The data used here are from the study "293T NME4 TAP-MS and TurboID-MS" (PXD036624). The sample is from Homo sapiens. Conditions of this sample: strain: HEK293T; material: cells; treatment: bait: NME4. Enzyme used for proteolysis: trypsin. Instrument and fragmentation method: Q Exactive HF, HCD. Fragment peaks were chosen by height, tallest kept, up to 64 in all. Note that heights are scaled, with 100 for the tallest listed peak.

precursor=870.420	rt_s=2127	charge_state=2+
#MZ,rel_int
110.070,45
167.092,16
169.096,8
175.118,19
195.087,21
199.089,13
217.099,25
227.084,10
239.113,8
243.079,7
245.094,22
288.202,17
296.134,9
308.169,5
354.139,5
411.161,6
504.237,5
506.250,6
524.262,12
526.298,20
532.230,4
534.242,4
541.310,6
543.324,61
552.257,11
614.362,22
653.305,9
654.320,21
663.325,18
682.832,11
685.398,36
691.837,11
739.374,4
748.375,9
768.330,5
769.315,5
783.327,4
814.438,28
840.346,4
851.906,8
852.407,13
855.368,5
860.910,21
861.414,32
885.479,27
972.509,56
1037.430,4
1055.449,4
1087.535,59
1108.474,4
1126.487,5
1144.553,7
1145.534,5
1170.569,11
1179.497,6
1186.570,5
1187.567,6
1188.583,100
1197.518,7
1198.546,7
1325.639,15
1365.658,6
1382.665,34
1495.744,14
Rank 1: (+42.01)-AMIGHTDSAEAAPGTIR
Probability correct: 80%
Fragment matches:
* 175.118 = y1
* 288.202 = y2
* 543.324 = y5
* 614.362 = y6
* 685.398 = y7
* 814.438 = y8
* 885.479 = y9
* 972.509 = y10
* 1087.535 = y11
* 1188.583 = y12
* 1325.639 = y13
* 663.325 = y13²⁺
* 1382.665 = y14
* 691.837 = y14²⁺
* 1495.744 = y15
* 748.375 = y15²⁺
* 245.094 = b2
* 552.257 = b5
* 653.305 = b6
* 768.330 = b7
* 855.368 = b8
* 1055.449 = b10
* 1126.487 = b11
* 1197.518 = b12
* 526.298 = y5-NH3
* 1170.569 = y12-H2O
* 654.320 = y13-H2O²⁺
* 682.832 = y14-H2O²⁺
* 739.374 = y15-H2O²⁺
* 227.084 = b2-H2O
* 534.242 = b5-H2O
* 1037.430 = b10-H2O
* 1108.474 = b11-H2O
* 1179.497 = b12-H2O
* 217.099 = a2
* 524.262 = a5
* 861.414 = precursor-H2O²⁺
* 167.092 = GH-CO internal
* 169.096 = AP internal
* 195.087 = GH internal
* 239.113 = HT internal
* 296.134 = GHT internal
* 308.169 = IGH internal
* 354.139 = HTD internal
* 411.161 = GHTD internal
* 110.070 = H immonium